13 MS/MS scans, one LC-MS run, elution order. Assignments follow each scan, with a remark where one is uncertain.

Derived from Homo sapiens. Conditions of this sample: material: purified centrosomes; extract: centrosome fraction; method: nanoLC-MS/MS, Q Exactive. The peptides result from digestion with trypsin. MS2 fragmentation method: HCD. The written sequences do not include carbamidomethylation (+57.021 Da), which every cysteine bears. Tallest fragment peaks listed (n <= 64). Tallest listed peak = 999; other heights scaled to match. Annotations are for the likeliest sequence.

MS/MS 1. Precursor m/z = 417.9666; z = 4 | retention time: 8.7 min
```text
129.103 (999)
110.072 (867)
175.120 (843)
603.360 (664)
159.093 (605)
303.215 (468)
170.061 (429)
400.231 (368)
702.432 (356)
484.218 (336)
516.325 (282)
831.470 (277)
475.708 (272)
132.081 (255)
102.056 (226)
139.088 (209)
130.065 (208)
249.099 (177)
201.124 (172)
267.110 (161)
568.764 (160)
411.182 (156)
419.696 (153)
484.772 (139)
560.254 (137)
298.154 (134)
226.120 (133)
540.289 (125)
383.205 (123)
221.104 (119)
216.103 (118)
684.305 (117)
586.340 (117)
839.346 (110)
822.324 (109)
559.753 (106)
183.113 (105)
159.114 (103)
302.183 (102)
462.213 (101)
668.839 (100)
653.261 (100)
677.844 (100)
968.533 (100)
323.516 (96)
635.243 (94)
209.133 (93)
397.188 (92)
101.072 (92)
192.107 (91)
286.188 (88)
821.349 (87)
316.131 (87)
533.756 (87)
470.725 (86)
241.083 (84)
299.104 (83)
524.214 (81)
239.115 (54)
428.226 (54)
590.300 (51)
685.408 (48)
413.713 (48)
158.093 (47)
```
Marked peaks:
  101.072 imm(Q)
  102.056 imm(E)
  110.072 imm(H)
  158.093 b2(2+)
  159.093 imm(W)
  175.120 y1
  209.133 y3(2+)
  239.115 internal HE-CO
  249.099 internal HE-H2O
  267.110 internal HE
  286.188 y2-NH3
  298.154 b2-NH3
  302.183 y5(2+)
  303.215 y2
  316.131 internal WE
  323.516 y8(3+)
  400.231 y3-NH3
  411.182 b6-NH3(2+)
  413.713 precursor-NH3(4+)
  419.696 b6(2+)
  475.708 b7-NH3(2+)
  484.218 b7(2+)
  484.772 y8(2+)
  516.325 y4
  524.214 internal EEQH
  533.756 b8(2+)
  540.289 y9-NH3(2+)
  568.764 b9-NH3(2+)
  586.340 y5-NH3
  603.360 y5
  668.839 y11-H2O(2+)
  677.844 y11(2+)
  684.305 b5-NH3
  685.408 y6-NH3
  702.432 y6
  821.349 b6-NH3
  831.470 y7
  968.533 y8
First choice: KWEEQHEVSVNKR, 0.99
Formula: C72H113N23O23 | Theoretical neutral mass: 1667.8380 Da | Error: -0.4 ppm

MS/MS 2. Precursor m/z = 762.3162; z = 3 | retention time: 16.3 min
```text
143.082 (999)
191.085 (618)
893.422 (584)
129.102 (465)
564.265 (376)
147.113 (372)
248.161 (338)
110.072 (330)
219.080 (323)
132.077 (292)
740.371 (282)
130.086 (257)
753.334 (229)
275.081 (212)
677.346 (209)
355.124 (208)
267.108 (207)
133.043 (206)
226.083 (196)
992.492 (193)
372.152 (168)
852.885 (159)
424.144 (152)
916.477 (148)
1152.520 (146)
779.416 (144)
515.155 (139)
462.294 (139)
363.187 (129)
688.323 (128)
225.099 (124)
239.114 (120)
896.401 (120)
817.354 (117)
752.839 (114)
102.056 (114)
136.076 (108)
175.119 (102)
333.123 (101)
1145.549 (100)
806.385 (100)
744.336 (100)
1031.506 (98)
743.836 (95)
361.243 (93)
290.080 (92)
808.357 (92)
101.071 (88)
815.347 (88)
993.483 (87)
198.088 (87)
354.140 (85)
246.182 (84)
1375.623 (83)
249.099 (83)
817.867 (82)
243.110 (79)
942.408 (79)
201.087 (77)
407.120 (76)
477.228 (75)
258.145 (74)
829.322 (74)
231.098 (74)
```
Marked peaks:
  102.056 imm(E)
  110.072 imm(H)
  129.102 y1-H2O
  130.086 y1-NH3
  133.043 imm(C(cam))
  147.113 y1
  191.085 a2
  219.080 b2
  248.161 y2
  333.123 b3
  361.243 y3
  462.294 y4
  564.265 y10-H2O(2+)
  688.323 y12(2+)
  743.836 y13-H2O(2+)
  744.336 y13-NH3(2+)
  752.839 y13(2+)
  779.416 y7
  808.357 y14-H2O(2+)
  817.354 y14(2+)
  852.885 y15(2+)
  896.401 y16(2+)
  916.477 y8
  1031.506 y9
  1145.549 y10
  1375.623 y12
First choice: SMNCSAEETENDHSTETLTK at M+1, 0.90
Formula: C88H142N26O41S2 | Theoretical neutral mass: 2282.9267 Da

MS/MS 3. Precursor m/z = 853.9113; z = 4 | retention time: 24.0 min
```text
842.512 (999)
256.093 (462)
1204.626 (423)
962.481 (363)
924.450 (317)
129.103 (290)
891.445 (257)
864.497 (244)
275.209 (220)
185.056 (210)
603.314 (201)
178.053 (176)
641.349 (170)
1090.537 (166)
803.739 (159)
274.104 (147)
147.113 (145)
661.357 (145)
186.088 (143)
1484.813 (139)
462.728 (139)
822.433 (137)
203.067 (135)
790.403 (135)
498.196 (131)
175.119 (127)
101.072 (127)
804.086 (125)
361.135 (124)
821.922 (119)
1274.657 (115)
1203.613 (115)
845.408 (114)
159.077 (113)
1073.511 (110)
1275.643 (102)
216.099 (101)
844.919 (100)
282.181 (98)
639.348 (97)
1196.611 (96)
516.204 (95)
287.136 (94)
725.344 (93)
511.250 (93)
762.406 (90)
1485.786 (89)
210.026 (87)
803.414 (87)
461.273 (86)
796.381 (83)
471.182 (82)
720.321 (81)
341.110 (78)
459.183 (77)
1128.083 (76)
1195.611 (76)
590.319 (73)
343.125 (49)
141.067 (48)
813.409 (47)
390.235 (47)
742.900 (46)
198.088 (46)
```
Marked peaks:
  101.072 imm(Q)
  129.103 y1-H2O
  141.067 internal SA-H2O
  147.113 y1
  159.077 internal SA
  185.056 b2-H2O
  186.088 internal QG
  198.088 internal SQ-H2O
  203.067 b2
  216.099 internal SQ
  256.093 b3-H2O
  274.104 b3
  275.209 y2
  282.181 internal PLA
  287.136 internal ASQ
  343.125 b4-H2O
  361.135 b4
  390.235 y3
  461.273 y4
  471.182 b5-H2O
  590.319 y5
  661.357 y6
  742.900 y14(2+)
  790.403 y7
  803.414 y24(3+)
  891.445 y8
  962.481 y9
  1073.511 y10-NH3
  1090.537 y10
  1195.611 y24-H2O(2+)
  1203.613 y11
  1204.626 y24(2+)
  1274.657 y12
  1484.813 y14
First choice: DSASQGTGQGDPGPAAGHHAQPLALQATEAEADKK at M+1, 0.90
Formula: C141H223N45O54 | Theoretical neutral mass: 3410.6087 Da

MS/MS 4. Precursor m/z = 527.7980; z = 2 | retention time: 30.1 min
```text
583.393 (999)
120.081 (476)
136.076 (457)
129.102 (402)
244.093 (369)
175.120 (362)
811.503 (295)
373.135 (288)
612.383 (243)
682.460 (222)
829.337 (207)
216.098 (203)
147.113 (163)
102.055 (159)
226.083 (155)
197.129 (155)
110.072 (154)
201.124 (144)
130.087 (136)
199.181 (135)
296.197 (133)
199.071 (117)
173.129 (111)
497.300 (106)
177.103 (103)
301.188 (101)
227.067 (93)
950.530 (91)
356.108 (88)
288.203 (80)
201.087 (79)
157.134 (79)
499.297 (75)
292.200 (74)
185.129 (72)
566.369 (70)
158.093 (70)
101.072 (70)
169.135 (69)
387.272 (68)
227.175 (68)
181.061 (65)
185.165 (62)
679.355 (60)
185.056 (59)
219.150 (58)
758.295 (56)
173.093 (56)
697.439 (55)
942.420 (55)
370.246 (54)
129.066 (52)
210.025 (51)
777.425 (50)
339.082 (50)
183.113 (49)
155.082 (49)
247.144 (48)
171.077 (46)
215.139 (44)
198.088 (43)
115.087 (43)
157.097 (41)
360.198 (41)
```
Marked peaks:
  102.055 imm(E)
  158.093 y1-NH3
  175.120 y1
  216.098 a2
  226.083 b2-H2O
  227.067 b2-NH3
  244.093 b2
  288.203 y2
  292.200 y5(2+)
  296.197 internal VPV
  356.108 b3-NH3
  370.246 y3-NH3
  373.135 b3
  387.272 y3
  566.369 y5-NH3
  583.393 y5
  682.460 y6
  811.503 y7
First choice: NEEVPVVIR, 0.99
Formula: C46H79N13O15 | Theoretical neutral mass: 1053.5819 Da | Error: -0.4 ppm

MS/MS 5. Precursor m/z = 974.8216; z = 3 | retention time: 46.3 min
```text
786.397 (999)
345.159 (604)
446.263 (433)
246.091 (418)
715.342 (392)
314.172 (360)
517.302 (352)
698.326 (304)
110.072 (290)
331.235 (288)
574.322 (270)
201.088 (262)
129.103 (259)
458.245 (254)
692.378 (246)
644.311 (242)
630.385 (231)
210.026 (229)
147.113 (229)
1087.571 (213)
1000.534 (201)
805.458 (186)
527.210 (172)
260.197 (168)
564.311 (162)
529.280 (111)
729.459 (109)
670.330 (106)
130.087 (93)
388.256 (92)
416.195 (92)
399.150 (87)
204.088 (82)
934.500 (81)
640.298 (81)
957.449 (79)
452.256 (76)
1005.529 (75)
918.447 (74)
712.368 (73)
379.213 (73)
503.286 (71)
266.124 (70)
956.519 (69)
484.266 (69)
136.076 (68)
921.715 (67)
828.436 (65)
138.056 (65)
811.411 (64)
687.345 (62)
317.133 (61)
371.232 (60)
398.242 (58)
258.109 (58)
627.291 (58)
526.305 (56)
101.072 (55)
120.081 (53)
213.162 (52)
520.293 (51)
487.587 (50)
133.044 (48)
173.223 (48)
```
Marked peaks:
  101.072 imm(Q)
  110.072 imm(H)
  129.103 y1-H2O
  130.087 y1-NH3
  147.113 y1
  201.088 b2
  258.109 internal GAE
  260.197 y2
  314.172 b3
  371.232 y3-NH3
  379.213 internal IHQ
  388.256 y3
  399.150 internal PDAD
  503.286 y4
  527.210 internal PDADQ
  564.311 b5
  574.322 y5
  640.298 internal PDADQL
  692.378 b6
  786.397 y7
  805.458 b7
  934.500 b8
  1000.534 y9
  1005.529 b9
  1087.571 y10
First choice: AELIHQIEANKDQSGAESTIPDADQLK at M+1, 0.75; or AELIHQIEAN(+0.98)KDQSGAESTIPDADQLK, 0.05; or AELIHQIEANKDQ(+0.98)SGAESTIPDADQLK, 0.05

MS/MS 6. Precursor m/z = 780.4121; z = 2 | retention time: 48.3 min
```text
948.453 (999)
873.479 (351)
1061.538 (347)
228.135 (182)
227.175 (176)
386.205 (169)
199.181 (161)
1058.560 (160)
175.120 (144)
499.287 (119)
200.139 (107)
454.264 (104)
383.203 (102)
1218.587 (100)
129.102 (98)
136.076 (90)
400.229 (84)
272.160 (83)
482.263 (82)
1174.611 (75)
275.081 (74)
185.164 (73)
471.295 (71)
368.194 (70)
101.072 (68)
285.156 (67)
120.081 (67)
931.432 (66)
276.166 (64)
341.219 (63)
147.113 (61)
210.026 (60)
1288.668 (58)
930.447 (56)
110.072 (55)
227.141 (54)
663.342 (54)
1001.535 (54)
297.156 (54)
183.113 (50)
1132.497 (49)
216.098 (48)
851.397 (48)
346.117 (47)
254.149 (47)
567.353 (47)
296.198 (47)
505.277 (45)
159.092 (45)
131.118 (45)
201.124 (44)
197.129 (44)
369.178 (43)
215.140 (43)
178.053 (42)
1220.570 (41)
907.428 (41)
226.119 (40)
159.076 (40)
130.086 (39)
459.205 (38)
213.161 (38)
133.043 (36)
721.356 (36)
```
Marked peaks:
  101.072 imm(Q)
  136.076 imm(Y)
  159.076 b2
  175.120 y1
  199.181 internal IL-CO
  200.139 internal IN-CO
  226.119 internal PQ
  227.175 internal IL
  228.135 internal IN
  254.149 b3-H2O
  272.160 b3
  285.156 internal GIN
  341.219 internal INI
  368.194 b4-H2O
  369.178 b4-NH3
  383.203 y3-NH3
  386.205 b4
  400.229 y3
  471.295 a5
  482.263 b5-NH3
  499.287 b5
  851.397 y7
  930.447 y8-H2O
  931.432 y8-NH3
  948.453 y8
  1061.538 y9
  1174.611 y10
  1288.668 y11
First choice: TGINILPSNSYPQR, 0.99
Formula: C68H110N20O22 | Theoretical neutral mass: 1558.8104 Da | Error: -0.5 ppm

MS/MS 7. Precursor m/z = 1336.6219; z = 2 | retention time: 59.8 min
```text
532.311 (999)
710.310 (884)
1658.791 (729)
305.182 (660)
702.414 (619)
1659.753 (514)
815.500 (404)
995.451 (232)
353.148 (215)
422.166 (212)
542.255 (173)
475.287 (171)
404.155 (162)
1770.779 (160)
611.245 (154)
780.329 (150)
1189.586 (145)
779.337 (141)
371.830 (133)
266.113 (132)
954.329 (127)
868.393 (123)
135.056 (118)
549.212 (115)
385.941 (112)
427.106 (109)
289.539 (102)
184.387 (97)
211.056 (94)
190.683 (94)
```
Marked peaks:
  266.113 b3-NH3
  305.182 y3
  353.148 b4-NH3
  475.287 y5
  532.311 y6
  542.255 internal PSSGNV
  611.245 b7-NH3
  702.414 y8
  710.310 b8-NH3
  815.500 y9
  995.451 b11-H2O
  1658.791 y16
First choice: QGPSSGNVSAQPEEDEEDLGIGGLTGK at M+1, 0.60

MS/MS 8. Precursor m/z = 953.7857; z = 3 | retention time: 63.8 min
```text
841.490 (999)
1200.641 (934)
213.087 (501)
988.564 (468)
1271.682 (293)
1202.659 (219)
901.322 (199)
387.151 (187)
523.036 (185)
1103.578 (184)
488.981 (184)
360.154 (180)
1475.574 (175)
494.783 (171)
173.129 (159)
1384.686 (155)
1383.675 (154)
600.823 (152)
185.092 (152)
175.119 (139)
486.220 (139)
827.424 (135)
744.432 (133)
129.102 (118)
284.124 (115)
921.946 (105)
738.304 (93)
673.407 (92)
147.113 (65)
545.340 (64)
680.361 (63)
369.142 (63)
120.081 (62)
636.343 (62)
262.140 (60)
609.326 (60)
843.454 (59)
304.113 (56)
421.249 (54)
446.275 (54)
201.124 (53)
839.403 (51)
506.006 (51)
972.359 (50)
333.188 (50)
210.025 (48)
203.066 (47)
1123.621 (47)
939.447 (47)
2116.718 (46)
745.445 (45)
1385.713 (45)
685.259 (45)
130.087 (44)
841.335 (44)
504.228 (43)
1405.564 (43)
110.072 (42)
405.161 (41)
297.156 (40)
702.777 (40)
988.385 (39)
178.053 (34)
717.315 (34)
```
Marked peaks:
  110.072 imm(H)
  120.081 imm(F)
  173.129 internal TV-CO
  175.119 y1
  185.092 internal PD-CO
  201.124 internal TV
  203.066 b2
  213.087 internal PD
  284.124 internal APD
  297.156 internal PAQ
  304.113 b3
  333.188 y3
  360.154 internal PDF
  387.151 b4-H2O
  405.161 b4
  421.249 y8(2+)
  446.275 y4
  486.220 b5-H2O
  494.783 y9(2+)
  504.228 b5
  545.340 y5
  600.823 y11(2+)
  636.343 y12(2+)
  673.407 y6
  702.777 b14(2+)
  738.304 b15(2+)
  744.432 y7
  841.490 y8
  988.564 y9
  1103.578 y10
  1200.641 y11
  1271.682 y12
  1475.574 b15
First choice: SDTTVESSHSGSNDAIAPDFPAQVLGTR, 0.99
Formula: C119H187N35O47 | Theoretical neutral mass: 2858.3319 Da | Error: +1.2 ppm

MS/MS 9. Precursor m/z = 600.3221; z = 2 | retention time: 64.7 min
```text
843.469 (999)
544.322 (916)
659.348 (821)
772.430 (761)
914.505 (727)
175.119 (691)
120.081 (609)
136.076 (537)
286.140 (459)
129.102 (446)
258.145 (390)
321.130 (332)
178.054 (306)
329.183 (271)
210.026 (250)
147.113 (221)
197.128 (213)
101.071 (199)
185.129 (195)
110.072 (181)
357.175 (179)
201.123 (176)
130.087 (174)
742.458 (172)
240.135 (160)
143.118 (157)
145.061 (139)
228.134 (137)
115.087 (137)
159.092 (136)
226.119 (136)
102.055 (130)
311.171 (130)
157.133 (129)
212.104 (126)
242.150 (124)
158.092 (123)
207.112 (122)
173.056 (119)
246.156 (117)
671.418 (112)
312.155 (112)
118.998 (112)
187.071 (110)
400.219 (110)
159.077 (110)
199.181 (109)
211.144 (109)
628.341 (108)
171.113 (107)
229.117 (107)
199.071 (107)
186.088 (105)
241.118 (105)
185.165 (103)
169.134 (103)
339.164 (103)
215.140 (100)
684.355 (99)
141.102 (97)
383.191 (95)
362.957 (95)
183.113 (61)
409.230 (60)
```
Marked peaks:
  143.118 internal GL-CO
  145.061 a2
  157.133 internal LA-CO
  158.092 y1-NH3
  159.077 internal DA-CO
  171.113 internal GL
  173.056 b2
  175.119 y1
  185.129 internal LA
  186.088 internal AN
  187.071 internal DA
  201.123 internal LD-CO
  228.134 internal NI
  229.117 internal LD
  242.150 internal GLA
  246.156 y2
  258.145 a3
  286.140 b3
  329.183 a4
  339.164 b4-H2O
  357.175 b4
  544.322 y5
  659.348 y6
  772.430 y7
  843.469 y8
  914.505 y9
First choice: N(+0.98)GLAALDANIAR, 0.99
Formula: C50H86N16O18 | Theoretical neutral mass: 1198.6306 Da | Error: -0.8 ppm

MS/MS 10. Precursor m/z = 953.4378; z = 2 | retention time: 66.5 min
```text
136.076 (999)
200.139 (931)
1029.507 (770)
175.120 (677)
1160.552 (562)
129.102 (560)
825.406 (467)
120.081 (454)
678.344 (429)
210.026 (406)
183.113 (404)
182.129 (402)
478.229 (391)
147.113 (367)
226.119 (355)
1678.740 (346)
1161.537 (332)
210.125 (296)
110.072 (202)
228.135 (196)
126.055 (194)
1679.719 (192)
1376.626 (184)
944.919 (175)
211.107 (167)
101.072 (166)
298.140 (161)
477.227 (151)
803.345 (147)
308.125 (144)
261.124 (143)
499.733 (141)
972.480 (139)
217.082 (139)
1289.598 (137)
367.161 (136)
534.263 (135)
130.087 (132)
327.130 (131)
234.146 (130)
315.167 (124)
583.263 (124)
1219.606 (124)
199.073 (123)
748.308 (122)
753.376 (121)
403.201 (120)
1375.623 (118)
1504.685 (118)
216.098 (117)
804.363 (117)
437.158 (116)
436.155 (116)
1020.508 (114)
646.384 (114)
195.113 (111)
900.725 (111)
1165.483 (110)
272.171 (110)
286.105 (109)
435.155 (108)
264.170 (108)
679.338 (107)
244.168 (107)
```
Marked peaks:
  101.072 a1
  120.081 imm(F)
  175.120 y1
  199.073 internal SE-H2O
  200.139 a2
  210.125 b2-H2O
  211.107 b2-NH3
  216.098 internal SQ
  217.082 internal SE
  228.135 b2
  298.140 b3-NH3
  315.167 b3
  478.229 y4
  678.344 y6
  825.406 y7
  944.919 precursor-NH3(2+)
  972.480 y8
  1029.507 y9
  1160.552 y10
  1375.623 y12
  1376.626 y12 isotope
  1504.685 y13
  1678.740 y15
First choice: QVSSESQMGFFSLSSER, 0.99
Formula: C80H124N22O30S | Theoretical neutral mass: 1904.8574 Da | Error: +1.9 ppm

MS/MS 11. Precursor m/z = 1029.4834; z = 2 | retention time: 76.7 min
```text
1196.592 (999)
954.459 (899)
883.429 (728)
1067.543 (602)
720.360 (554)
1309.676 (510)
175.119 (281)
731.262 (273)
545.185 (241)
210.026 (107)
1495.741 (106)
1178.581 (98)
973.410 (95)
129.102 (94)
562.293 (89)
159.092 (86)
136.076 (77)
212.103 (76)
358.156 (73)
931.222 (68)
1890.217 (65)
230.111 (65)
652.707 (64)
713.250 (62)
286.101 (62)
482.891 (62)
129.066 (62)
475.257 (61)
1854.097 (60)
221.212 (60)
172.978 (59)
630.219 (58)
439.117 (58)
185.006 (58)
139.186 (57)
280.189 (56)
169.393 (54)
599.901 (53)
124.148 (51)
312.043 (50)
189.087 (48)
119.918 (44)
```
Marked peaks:
  136.076 imm(Y)
  159.092 imm(W)
  175.119 y1
  189.087 b2
  286.101 b3-H2O
  475.257 y5
  545.185 b6-NH3
  562.293 y6
  720.360 y8
  731.262 b7-NH3
  883.429 y9
  954.459 y10
  1067.543 y11
  1178.581 y12-H2O
  1196.592 y12
  1309.676 y13
  1495.741 y14
First choice: TSDSGNWIEIAYGTSSGGVR at M+1, 0.90
Formula: C87H133N25O33 | Theoretical neutral mass: 2055.9498 Da

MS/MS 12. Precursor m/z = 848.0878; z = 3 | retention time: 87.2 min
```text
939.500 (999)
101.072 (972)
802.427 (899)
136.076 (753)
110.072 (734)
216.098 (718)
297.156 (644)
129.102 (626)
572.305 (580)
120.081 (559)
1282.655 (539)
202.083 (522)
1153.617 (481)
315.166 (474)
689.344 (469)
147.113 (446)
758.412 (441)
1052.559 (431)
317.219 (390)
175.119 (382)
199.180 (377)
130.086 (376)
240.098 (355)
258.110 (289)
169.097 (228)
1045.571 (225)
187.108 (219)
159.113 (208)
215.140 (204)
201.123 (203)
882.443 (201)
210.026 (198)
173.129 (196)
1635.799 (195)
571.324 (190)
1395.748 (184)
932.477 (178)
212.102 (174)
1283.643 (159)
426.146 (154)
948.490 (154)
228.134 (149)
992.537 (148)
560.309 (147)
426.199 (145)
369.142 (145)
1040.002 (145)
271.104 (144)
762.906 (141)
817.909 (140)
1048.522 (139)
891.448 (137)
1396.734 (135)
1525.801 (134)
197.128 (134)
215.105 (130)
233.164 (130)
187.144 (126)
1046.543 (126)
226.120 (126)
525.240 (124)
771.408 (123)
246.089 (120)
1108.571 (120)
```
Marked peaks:
  101.072 imm(Q)
  110.072 imm(H)
  129.102 y1-H2O
  130.086 y1-NH3
  147.113 y1
  159.113 y3(2+)
  169.097 b2-H2O
  173.129 internal SL-CO
  187.108 b2
  187.144 internal TI-CO
  197.128 internal TI-H2O
  201.123 internal SL
  202.083 internal NS
  215.140 internal TI
  216.098 internal SQ
  240.098 internal EQ-H2O
  246.089 internal MN
  258.110 internal EQ
  297.156 b3-H2O
  315.166 b3
  317.219 y3
  560.309 y5
  689.344 y6
  762.906 y13(2+)
  802.427 y7
  817.909 y14-H2O(2+)
  882.443 y15-H2O(2+)
  891.448 y15(2+)
  939.500 y8
  1040.002 b18-NH3(2+)
  1048.522 b18(2+)
  1052.559 y9
  1153.617 y10
  1282.655 y11
  1395.748 y12
  1635.799 y14-NH3
First choice: VSQMNSLEQELETIHLENEGLK at M+1, 0.90
Formula: C107H177N29O40S | Theoretical neutral mass: 2540.2428 Da

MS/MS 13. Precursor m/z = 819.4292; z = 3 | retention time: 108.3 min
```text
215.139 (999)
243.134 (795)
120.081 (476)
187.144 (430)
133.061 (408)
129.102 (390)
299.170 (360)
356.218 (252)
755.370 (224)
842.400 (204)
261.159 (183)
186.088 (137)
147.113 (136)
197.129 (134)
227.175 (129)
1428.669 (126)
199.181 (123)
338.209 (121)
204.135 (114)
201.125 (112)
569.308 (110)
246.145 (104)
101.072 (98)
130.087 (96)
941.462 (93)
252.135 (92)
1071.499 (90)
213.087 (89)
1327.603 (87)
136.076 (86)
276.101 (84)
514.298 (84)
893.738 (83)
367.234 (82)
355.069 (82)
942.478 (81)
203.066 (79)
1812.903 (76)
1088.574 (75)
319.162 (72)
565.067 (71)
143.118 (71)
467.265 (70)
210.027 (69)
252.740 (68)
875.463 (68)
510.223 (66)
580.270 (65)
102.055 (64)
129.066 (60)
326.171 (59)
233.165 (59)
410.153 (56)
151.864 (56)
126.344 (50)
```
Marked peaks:
  101.072 imm(Q)
  102.055 a1
  120.081 imm(F)
  129.102 y1-H2O
  130.087 y1-NH3
  147.113 y1
  186.088 internal GQ
  199.181 internal LL-CO
  204.135 y2
  215.139 a2
  227.175 internal LL
  233.165 internal LF-CO
  243.134 b2
  261.159 internal LF
  299.170 internal LGQ
  319.162 y3
  338.209 b3-H2O
  356.218 b3
  569.308 y5
  755.370 y7
  842.400 y8
  941.462 y9
  1327.603 y12
  1428.669 y13
First choice: ELLLGQLFLTEQEVSGEHLDGK at M+1, 0.90
Formula: C109H175N27O37 | Theoretical neutral mass: 2454.2642 Da